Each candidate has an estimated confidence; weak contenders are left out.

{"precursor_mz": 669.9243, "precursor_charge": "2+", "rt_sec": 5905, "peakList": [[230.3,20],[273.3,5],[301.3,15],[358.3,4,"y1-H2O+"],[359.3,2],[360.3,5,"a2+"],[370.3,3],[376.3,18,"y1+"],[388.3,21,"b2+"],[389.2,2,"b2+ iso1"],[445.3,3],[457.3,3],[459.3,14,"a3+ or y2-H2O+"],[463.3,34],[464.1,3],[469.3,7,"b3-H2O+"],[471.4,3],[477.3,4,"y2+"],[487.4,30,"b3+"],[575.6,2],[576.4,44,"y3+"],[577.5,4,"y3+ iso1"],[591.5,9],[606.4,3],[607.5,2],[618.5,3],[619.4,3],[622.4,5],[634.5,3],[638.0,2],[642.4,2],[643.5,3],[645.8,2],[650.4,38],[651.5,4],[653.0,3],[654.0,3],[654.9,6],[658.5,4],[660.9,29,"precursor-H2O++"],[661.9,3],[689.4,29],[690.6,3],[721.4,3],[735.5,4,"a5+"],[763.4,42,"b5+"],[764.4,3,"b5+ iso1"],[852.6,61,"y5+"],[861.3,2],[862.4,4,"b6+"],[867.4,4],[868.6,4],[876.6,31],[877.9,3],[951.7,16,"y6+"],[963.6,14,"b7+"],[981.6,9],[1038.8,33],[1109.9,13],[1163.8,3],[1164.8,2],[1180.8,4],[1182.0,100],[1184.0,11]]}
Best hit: [+229.1629]-GTVLYVTK[+229.1629]
Assignment confidence: moderate, 65%
Not ruled out: [+229.1629]-GTVYLVTK[+229.1629], very low, 35%
The order of two neighbouring residues is in doubt.
Observed mass: 1337.834 Da

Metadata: Organism(s): Paratrimastix pyriformis. Sample details: material: cells; tmt channels: differential centrifugation subcellular fractions (LOPIT). Protease used: trypsin. Recorded with CID fragmentation (instrument: Orbitrap Fusion). The fragment scans are low resolution (about ±0.5 m/z).